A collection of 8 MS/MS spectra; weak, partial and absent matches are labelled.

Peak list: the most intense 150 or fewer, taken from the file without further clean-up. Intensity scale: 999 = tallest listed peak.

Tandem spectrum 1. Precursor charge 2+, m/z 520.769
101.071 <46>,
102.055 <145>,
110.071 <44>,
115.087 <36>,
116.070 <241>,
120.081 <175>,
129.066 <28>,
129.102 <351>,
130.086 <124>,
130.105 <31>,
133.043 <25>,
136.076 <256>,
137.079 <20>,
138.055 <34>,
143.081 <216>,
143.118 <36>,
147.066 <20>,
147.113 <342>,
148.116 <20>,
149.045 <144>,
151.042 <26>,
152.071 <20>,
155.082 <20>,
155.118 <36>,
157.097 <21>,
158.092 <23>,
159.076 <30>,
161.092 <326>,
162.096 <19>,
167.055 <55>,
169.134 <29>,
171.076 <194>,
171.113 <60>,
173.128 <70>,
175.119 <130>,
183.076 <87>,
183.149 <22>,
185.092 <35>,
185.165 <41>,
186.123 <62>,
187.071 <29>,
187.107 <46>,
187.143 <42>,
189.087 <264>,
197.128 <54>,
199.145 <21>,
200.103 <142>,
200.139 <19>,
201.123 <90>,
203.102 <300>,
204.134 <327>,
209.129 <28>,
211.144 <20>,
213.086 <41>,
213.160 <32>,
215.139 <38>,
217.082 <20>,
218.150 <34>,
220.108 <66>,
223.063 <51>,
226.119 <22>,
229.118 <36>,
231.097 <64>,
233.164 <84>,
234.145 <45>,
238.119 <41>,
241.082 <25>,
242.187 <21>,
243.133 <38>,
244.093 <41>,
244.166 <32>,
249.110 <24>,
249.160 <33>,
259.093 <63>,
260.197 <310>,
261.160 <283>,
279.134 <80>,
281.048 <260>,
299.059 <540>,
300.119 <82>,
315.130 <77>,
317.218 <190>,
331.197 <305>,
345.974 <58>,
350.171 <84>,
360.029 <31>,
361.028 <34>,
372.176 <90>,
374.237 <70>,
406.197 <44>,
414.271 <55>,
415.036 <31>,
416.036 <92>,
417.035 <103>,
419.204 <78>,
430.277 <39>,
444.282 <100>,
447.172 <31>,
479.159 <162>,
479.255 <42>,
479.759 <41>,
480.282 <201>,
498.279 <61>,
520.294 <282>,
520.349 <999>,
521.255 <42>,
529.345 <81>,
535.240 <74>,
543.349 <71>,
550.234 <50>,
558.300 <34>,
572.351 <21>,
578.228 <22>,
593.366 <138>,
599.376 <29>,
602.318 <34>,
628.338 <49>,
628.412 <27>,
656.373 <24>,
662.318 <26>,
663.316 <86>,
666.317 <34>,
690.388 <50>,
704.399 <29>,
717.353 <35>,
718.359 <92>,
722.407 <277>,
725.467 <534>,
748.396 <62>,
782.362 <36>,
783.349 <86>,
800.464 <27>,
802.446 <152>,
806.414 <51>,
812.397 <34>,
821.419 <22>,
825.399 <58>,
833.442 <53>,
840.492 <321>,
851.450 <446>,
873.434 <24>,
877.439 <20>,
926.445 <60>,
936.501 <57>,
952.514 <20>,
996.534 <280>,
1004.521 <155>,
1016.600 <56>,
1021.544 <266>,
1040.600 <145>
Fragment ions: 102.055 [immonium E], 129.102 [y(1)-H2O], 130.086 [y(1)-NH3], 130.105 [y(1)-H2O isotope], 136.076 [immonium Y], 137.079 [immonium Y isotope], 147.113 [y(1)], 148.116 [y(1) isotope], 161.092 [a(2)], 162.096 [a(2) isotope], 171.076 [b(2)-H2O], 186.123 [y(2)-H2O], 187.107 [y(2)-NH3], 189.087 [b(2)], 204.134 [y(2)], 300.119 [b(3)-H2O], 317.218 [y(3)], 372.176 [int. EEI], 406.197 [int. EIY], 447.172 [b(4)], 480.282 [y(4)], 535.240 [int. EEIY], 593.366 [y(5)], 704.399 [y(6)-H2O], 722.407 [y(6)], 833.442 [y(7)-H2O], 851.450 [y(7)]
Peptide call: STEEIYIGK as its M+1 isotope 99%
Modified residues: none
Molecular formula: C46H74N10O17
Backbone bonds with an ion: 7 of 8
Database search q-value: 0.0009

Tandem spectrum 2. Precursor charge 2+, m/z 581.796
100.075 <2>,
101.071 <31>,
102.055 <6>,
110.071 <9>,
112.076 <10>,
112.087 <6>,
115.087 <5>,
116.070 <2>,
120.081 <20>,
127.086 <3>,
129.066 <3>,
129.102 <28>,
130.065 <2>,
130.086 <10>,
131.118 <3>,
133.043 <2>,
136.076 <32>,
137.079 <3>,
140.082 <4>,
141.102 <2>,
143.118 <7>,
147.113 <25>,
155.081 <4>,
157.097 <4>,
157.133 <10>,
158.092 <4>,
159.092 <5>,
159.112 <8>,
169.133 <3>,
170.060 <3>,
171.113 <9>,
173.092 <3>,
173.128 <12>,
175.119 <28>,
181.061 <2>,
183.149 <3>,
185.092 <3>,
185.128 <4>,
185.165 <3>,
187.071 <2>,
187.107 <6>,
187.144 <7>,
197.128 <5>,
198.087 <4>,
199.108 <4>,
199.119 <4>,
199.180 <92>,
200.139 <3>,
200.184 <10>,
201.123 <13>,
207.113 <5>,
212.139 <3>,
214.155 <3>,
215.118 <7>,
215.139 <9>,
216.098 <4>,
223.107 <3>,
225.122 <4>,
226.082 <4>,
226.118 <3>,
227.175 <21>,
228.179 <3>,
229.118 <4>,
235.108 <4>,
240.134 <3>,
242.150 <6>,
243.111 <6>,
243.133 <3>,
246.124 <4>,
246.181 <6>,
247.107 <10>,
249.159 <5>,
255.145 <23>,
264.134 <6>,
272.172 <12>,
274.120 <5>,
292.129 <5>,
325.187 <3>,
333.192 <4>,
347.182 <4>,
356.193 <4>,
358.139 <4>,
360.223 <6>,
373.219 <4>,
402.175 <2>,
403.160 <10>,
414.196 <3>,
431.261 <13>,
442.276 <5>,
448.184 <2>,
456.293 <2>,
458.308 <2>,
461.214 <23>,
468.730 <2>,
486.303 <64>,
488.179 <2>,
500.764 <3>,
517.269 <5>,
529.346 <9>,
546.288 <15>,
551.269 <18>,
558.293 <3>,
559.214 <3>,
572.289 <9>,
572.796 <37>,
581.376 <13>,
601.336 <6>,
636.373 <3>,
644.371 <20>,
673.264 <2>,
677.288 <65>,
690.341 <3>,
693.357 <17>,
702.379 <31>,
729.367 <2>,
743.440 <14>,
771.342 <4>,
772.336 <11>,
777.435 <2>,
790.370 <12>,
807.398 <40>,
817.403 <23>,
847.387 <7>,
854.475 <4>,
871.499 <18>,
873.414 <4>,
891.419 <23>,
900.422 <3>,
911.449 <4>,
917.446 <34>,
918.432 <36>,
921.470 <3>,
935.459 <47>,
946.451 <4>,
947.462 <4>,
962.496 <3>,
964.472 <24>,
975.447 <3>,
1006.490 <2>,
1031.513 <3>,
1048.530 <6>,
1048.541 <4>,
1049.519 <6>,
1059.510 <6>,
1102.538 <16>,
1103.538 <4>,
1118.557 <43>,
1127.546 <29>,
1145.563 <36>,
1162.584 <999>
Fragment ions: 112.087 [immonium R-NH3], 120.081 [immonium F], 158.092 [y(1)-NH3], 175.119 [y(1)], 199.119 [b(1)], 255.145 [y(2)-NH3], 272.172 [y(2)], 356.193 [y(3)-NH3], 373.219 [y(3)], 461.214 [b(3)], 486.303 [y(4)], 601.336 [y(5)], 677.288 [b(5)], 702.379 [y(6)], 790.370 [b(6)], 817.403 [y(7)], 873.414 [b(7)-H2O], 891.419 [b(7)], 964.472 [y(8)], 1162.584 [parent]
Peptide call: [Acetyl]-RFDTDLTPR 85%
Modified residues: acetylation on the N-terminus
Molecular formula: C50H79N15O17
Backbone bonds with an ion: 8 of 8
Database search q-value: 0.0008

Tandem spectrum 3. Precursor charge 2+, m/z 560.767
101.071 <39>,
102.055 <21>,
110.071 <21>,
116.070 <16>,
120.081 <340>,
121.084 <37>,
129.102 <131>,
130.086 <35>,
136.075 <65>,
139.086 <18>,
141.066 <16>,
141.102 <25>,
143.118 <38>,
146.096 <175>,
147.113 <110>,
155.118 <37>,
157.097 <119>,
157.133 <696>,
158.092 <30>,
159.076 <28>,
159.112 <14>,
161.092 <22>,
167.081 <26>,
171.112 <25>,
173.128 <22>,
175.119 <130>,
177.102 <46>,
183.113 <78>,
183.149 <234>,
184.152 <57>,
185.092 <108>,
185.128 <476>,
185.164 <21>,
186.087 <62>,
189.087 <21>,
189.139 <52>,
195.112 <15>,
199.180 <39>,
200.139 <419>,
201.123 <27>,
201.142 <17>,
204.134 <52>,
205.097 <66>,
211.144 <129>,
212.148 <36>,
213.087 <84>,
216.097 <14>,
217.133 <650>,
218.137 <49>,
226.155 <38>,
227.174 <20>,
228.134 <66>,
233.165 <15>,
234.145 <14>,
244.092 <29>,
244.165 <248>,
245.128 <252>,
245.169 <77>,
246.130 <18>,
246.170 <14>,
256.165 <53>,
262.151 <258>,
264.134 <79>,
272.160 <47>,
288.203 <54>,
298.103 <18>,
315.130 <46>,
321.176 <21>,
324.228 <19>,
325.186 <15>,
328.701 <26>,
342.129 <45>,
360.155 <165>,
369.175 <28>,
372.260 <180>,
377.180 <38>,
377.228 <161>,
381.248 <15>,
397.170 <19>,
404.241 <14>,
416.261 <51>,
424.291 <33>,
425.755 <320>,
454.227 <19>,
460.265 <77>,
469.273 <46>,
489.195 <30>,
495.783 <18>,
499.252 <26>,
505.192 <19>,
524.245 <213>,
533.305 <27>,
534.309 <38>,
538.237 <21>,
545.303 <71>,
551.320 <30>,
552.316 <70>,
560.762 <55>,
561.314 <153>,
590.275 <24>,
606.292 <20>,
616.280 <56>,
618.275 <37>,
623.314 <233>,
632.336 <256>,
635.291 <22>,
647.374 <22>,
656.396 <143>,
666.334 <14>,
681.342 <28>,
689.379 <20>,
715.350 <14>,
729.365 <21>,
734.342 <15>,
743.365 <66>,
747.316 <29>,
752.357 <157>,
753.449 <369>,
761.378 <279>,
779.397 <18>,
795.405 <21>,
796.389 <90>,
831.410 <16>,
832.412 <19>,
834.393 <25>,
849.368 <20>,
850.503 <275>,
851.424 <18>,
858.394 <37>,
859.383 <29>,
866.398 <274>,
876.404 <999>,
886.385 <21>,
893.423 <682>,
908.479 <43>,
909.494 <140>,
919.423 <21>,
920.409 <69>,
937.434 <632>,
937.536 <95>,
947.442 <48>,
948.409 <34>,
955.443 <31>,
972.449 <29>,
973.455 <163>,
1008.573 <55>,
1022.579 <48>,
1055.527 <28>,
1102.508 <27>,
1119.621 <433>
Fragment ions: 101.071 [immonium Q], 102.055 [immonium E], 120.081 [immonium F], 121.084 [immonium F isotope], 146.096 [a(1)], 158.092 [y(1)-NH3], 175.119 [y(1)], 217.133 [a(2)], 218.137 [a(2) isotope], 245.128 [b(2)], 246.130 [b(2) isotope], 288.203 [y(2)], 360.155 [b(3)], 416.261 [y(3)], 489.195 [b(4)], 545.303 [y(4)], 632.336 [y(5)], 743.365 [y(6)-H2O], 761.378 [y(6)], 858.394 [y(7)-H2O], 859.383 [y(7)-NH3], 876.404 [y(7)], 947.442 [y(8)]
Peptide call: [Delta:H(2)C(2)]-FADESEQLR 45%

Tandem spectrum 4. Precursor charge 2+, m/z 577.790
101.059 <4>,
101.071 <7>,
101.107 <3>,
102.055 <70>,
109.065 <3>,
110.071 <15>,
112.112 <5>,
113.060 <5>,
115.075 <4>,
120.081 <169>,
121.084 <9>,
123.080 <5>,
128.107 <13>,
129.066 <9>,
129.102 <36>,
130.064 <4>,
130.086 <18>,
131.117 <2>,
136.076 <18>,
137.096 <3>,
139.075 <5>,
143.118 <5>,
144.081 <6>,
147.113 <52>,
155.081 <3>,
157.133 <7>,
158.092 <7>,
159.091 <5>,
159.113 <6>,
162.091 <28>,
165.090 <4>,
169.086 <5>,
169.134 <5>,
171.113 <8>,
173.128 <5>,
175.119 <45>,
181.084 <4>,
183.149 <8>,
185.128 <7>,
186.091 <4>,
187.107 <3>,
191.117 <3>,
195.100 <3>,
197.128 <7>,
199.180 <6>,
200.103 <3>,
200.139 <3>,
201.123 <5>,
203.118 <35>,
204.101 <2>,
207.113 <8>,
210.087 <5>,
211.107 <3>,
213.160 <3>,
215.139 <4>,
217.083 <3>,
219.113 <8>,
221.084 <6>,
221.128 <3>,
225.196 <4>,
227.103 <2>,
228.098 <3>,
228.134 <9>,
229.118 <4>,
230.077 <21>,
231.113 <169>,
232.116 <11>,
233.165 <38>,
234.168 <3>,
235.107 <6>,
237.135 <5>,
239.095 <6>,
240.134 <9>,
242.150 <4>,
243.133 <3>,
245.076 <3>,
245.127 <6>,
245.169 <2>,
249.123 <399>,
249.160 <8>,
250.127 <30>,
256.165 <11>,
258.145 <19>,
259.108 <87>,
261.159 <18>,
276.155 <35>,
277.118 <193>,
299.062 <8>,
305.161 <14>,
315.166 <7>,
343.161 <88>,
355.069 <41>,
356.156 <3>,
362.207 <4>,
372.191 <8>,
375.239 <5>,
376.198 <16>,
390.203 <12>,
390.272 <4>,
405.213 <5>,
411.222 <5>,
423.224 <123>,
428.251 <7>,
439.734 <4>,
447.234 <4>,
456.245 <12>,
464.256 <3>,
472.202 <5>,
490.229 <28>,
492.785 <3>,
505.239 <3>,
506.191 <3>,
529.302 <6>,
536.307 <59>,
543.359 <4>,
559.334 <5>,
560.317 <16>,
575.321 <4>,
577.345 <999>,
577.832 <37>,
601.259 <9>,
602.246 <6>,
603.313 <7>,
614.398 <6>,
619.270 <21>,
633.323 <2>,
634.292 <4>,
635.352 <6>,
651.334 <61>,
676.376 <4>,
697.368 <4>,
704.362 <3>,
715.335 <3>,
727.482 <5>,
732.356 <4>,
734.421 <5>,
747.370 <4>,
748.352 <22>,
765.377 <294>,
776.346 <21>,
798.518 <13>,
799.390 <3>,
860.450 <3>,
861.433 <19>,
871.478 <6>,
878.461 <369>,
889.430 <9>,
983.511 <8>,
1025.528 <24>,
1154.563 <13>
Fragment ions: 101.107 [immonium K], 102.055 [immonium E], 120.081 [immonium F], 121.084 [immonium F isotope], 129.102 [y(1)-H2O], 130.086 [y(1)-NH3], 136.076 [immonium Y], 147.113 [y(1)], 201.123 [int. VE-CO], 211.107 [int. VE-H2O], 213.160 [int. IV], 229.118 [int. VE], 249.123 [a(2)], 250.127 [a(2) isotope], 259.108 [b(2)-H2O], 277.118 [b(2)], 362.207 [a(3)], 372.191 [b(3)-H2O], 390.203 [b(3)], 439.734 [y(7)++], 747.370 [y(6)-H2O], 748.352 [y(6)-NH3], 765.377 [y(6)], 860.450 [y(7)-H2O], 861.433 [y(7)-NH3], 878.461 [y(7)]
Peptide call: [Acetyl]-AYIVEEFNK 50%

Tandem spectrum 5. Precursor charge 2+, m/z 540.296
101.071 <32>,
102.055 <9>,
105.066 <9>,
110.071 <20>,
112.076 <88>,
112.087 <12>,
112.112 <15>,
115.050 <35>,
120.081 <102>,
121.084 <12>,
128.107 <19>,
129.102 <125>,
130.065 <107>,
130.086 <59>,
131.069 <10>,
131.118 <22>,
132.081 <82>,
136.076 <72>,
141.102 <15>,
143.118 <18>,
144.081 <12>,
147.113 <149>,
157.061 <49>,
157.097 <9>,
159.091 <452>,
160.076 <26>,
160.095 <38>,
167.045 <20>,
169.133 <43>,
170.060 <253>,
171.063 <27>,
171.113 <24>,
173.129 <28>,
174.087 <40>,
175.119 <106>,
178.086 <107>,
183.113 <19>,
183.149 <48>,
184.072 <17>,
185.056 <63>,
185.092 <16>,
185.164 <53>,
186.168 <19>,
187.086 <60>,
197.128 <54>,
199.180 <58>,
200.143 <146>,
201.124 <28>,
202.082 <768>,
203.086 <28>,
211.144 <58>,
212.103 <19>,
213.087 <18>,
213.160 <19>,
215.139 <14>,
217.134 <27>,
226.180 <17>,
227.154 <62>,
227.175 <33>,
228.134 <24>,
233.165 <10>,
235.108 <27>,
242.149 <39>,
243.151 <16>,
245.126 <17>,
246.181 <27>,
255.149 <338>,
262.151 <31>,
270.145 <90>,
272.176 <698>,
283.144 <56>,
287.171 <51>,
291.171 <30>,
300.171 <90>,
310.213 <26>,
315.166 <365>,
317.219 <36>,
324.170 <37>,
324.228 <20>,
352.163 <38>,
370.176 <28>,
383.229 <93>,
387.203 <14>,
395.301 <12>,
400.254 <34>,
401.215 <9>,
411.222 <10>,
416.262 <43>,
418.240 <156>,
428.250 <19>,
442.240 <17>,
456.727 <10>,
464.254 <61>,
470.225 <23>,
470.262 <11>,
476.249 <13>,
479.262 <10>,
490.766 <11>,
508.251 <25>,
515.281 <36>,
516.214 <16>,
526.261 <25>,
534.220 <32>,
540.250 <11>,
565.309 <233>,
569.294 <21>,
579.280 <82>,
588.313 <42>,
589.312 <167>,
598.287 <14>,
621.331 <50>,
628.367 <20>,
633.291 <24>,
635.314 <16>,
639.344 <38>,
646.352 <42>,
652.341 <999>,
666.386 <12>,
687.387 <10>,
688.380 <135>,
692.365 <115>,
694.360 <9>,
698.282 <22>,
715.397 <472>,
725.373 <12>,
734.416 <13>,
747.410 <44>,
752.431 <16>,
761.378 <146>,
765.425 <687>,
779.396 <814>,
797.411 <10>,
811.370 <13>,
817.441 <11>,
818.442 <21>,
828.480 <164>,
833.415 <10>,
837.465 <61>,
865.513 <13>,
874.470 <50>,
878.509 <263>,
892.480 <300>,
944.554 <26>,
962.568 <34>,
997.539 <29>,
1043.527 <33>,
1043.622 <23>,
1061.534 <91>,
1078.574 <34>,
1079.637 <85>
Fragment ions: 112.087 [immonium R-NH3], 120.081 [immonium F], 121.084 [immonium F isotope], 174.087 [a(2)], 175.119 [y(1)], 184.072 [b(2)-H2O], 185.056 [b(2)-NH3], 202.082 [b(2)], 203.086 [b(2) isotope], 245.126 [y(2)-NH3], 262.151 [y(2)], 287.171 [a(3)], 315.166 [b(3)], 400.254 [a(4)], 401.215 [y(4)-NH3], 411.222 [b(4)-NH3], 418.240 [y(4)], 428.250 [b(4)], 515.281 [b(5)], 565.309 [y(5)], 635.314 [y(6)-NH3], 652.341 [y(6)], 747.410 [y(7)-H2O], 765.425 [y(7)], 818.442 [b(8)], 878.509 [y(8)]
Peptide call: SNLLSFGVSR 99%
Modified residues: none
Molecular formula: C47H78N14O15
Backbone bonds with an ion: 7 of 9
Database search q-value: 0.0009
From protein: Nuclear pore complex protein Nup136a (NbNup136a, W6JLE5)

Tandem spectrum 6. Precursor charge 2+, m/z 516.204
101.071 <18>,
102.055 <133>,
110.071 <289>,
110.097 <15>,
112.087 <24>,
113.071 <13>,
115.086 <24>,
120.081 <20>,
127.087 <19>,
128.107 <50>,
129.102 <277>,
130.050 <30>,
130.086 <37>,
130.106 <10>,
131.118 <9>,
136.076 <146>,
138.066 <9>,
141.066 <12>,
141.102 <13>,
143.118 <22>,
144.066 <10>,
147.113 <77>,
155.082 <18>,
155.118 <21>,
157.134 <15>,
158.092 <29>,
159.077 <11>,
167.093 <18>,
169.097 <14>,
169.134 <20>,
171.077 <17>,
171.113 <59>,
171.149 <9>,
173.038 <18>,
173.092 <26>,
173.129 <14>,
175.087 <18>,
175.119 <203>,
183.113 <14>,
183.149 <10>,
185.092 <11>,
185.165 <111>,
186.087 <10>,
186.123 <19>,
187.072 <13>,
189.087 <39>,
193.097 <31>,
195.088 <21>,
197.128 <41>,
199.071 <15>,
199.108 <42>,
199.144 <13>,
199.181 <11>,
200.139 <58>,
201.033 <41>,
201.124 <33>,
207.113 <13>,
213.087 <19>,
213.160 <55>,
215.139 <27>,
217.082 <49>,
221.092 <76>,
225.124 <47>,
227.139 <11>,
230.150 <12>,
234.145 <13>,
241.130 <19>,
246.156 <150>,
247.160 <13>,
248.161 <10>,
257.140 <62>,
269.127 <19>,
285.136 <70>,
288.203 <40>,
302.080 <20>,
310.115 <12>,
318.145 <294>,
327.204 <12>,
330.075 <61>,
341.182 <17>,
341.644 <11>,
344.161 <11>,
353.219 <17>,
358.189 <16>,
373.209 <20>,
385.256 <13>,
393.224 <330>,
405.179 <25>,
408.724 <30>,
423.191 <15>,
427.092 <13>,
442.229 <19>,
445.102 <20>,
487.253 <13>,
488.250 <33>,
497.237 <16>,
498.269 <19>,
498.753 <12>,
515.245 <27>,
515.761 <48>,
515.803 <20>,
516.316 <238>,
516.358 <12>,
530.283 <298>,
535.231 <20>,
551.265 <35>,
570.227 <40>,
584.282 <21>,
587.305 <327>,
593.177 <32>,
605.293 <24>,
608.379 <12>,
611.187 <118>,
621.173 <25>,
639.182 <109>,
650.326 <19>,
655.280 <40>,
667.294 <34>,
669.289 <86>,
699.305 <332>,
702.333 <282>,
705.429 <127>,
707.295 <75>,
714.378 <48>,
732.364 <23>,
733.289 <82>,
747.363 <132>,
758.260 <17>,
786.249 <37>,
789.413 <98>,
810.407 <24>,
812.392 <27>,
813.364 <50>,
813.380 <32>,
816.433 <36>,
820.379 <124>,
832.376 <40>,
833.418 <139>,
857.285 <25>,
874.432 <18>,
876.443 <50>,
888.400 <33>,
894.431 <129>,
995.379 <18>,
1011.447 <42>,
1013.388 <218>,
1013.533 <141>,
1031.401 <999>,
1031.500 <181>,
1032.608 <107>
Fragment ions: 102.055 [immonium E], 110.071 [immonium H], 112.087 [immonium R-NH3], 120.081 [immonium F], 158.092 [y(1)-NH3], 173.038 [a(2)], 175.119 [y(1)], 201.033 [b(2)], 246.156 [y(2)], 247.160 [y(2) isotope], 302.080 [a(3)], 310.115 [int. DGH], 330.075 [b(3)], 393.224 [y(3)], 427.092 [b(4)-H2O], 445.102 [b(4)], 530.283 [y(4)], 587.305 [y(5)], 611.187 [a(6)], 621.173 [b(6)-H2O], 639.182 [b(6)], 702.333 [y(6)], 758.260 [a(7)], 786.249 [b(7)], 813.364 [y(7)-H2O], 857.285 [b(8)], 888.400 [y(8)], 1031.401 [parent]
Peptide call: C[Pyro-carbamidomethyl]GEDGHFAR 90%
Modified residues: cyclised carbamidomethylation on C1
Backbone bonds with an ion: 8 of 8
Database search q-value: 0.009

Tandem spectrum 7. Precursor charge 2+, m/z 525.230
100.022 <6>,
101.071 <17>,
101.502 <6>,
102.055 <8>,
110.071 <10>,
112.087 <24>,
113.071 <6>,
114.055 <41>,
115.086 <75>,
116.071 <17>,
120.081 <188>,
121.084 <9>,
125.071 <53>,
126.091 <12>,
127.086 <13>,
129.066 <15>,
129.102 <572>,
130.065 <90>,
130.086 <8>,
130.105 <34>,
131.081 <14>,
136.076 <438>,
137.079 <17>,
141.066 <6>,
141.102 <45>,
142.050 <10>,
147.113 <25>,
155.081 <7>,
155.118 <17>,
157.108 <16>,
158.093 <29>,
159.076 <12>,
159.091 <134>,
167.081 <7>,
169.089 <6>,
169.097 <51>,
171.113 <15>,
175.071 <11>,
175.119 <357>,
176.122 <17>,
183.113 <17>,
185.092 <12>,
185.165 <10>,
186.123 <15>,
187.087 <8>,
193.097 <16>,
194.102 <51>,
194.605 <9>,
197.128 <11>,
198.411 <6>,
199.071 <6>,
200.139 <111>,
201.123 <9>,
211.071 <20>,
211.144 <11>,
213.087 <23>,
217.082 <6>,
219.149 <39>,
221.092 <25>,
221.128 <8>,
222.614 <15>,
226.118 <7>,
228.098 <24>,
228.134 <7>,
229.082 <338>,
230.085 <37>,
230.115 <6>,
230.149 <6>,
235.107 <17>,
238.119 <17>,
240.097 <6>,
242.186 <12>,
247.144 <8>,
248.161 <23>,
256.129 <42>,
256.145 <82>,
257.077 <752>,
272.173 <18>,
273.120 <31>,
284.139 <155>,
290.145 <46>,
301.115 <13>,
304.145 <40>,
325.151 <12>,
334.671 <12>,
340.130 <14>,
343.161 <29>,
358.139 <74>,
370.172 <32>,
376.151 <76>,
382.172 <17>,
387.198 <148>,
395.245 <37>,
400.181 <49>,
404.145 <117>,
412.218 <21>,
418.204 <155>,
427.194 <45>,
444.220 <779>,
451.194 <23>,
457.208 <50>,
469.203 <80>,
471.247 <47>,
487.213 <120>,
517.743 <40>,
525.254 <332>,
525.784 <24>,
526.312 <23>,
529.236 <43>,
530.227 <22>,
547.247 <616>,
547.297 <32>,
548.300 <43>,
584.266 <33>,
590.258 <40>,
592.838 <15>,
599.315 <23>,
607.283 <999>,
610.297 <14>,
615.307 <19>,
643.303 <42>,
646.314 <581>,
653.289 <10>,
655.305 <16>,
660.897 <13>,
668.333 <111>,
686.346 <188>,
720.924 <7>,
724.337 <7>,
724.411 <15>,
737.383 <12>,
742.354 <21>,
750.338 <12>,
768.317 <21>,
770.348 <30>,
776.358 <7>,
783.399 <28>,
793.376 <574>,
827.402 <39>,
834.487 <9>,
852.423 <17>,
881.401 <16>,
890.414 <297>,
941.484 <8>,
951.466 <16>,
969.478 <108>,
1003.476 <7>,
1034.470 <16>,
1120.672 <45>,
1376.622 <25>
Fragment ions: 101.071 [immonium Q], 102.055 [immonium E], 112.087 [immonium R-NH3], 114.055 [a(1)], 120.081 [immonium F], 121.084 [immonium F isotope], 142.050 [b(1)], 157.108 [y(1)-H2O], 158.093 [y(1)-NH3], 175.119 [y(1)], 176.122 [y(1) isotope], 219.149 [int. FV-CO], 229.082 [a(2)], 230.085 [a(2) isotope], 247.144 [int. FV], 257.077 [b(2)], 273.120 [y(2)-NH3], 290.145 [y(2)], 376.151 [a(3)], 404.145 [b(3)], 418.204 [y(3)], 529.236 [y(4)-H2O], 547.247 [y(4)], 646.314 [y(5)], 776.358 [y(6)-NH3], 793.376 [y(6)]
Peptide call: [Delta:H(2)C(2)]-DDFVEQDR 85%
Modified residues: an acetaldehyde adduct on the N-terminus
Backbone bonds with an ion: 7 of 7
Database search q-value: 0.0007

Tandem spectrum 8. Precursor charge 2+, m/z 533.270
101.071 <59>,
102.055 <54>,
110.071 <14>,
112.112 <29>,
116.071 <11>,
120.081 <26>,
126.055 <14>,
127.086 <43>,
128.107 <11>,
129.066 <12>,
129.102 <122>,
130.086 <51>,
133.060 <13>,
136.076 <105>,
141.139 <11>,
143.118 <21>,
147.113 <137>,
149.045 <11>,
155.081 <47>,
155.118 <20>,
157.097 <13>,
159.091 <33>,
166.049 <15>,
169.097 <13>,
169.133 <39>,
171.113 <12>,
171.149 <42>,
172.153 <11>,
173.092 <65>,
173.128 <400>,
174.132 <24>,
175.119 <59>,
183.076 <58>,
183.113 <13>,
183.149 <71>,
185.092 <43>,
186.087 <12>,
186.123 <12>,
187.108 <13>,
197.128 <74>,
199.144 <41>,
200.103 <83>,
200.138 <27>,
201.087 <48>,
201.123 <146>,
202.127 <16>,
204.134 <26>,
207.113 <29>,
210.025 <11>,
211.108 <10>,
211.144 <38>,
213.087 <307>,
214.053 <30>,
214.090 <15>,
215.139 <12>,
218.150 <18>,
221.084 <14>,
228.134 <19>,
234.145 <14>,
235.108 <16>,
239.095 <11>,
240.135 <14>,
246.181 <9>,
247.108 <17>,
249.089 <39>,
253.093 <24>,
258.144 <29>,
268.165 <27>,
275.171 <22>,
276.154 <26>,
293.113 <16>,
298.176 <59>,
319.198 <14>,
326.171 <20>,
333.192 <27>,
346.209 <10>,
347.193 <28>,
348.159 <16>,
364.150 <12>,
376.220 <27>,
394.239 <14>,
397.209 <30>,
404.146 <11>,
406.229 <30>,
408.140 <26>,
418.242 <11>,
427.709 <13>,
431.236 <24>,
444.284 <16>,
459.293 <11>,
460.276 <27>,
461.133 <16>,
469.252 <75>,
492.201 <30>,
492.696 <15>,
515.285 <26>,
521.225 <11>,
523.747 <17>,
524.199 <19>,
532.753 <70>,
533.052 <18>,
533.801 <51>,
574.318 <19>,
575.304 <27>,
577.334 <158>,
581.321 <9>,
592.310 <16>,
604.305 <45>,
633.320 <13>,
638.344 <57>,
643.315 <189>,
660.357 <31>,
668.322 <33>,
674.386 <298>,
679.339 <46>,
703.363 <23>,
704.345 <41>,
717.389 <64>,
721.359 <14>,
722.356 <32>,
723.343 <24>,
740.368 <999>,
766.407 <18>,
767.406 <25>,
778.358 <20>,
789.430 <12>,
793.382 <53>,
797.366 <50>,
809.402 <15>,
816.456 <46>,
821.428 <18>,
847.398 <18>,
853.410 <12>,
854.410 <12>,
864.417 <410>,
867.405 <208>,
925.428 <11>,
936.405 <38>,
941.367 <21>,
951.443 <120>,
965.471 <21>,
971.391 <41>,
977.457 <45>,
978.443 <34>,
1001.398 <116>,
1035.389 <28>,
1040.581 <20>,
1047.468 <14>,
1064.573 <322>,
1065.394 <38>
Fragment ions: 129.102 [y(1)-H2O], 130.086 [y(1)-NH3], 147.113 [y(1)], 159.091 [immonium W], 173.128 [a(2)], 174.132 [a(2) isotope], 183.113 [b(2)-H2O], 200.138 [y(2)-H2O], 201.123 [b(2)], 202.127 [b(2) isotope], 218.150 [y(2)], 319.198 [y(3)], 406.229 [y(4)], 592.310 [y(5)], 679.339 [y(6)], 793.382 [y(7)], 847.398 [b(8)], 864.417 [y(8)]
Peptide call: TVANSWSTAK as its M+1 isotope 90%
Modified residues: none
Molecular formula: C46H73N13O16
Backbone bonds with an ion: 8 of 9
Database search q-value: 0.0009
From protein: Pre-mRNA-processing protein 40C isoform X1 (LOC107826384, A0AC58SDF4)

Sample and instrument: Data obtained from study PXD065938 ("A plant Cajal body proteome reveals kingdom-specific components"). The sample is from Nicotiana benthamiana. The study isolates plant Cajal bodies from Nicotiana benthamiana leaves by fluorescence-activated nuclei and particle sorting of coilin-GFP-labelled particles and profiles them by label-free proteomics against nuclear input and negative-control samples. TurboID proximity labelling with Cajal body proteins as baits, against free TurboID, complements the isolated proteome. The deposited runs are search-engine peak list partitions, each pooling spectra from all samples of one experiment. Formaldehyde-fixed leaves; FANS then FAPS of CoilinA-GFP particles, ultracentrifugation; or TurboID biotin labelling with streptavidin enrichment. SDS-PAGE in-gel digestion, C18 StageTips; nanoLC-MS/MS on Exploris 480 (top20 HCD) or Q Exactive HF (top7). The protease used was trypsin. Fragments with a clear isotope pattern were recalculated as singly charged ions.